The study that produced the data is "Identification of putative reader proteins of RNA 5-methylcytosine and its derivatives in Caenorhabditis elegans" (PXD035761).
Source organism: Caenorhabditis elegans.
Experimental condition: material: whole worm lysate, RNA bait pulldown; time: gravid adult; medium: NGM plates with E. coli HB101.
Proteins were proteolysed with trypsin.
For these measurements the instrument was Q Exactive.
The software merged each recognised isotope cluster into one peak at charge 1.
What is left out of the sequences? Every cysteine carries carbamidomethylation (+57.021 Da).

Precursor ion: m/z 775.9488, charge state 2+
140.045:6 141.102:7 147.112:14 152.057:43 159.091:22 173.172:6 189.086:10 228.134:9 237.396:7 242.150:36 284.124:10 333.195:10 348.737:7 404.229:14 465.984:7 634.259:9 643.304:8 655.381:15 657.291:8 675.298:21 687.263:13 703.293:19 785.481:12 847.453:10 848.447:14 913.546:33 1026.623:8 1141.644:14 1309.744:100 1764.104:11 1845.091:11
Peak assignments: 785.481 is y7, 913.546 is y9, 1026.623 is y10, 1141.644 is y11, 1309.744 is y13, 655.381 is y13++, 242.150 is b2, 284.124 is internal-PAD
Interpretation: LQPADIGALILSPSR [90%]
Modifications: none
Elemental formula: C69H119N19O21
Calculated mass: 1549.8828 Da
Precursor error: +0.2 ppm
Share of listed intensity explained: 44%
Measured neutral mass: 1549.883 Da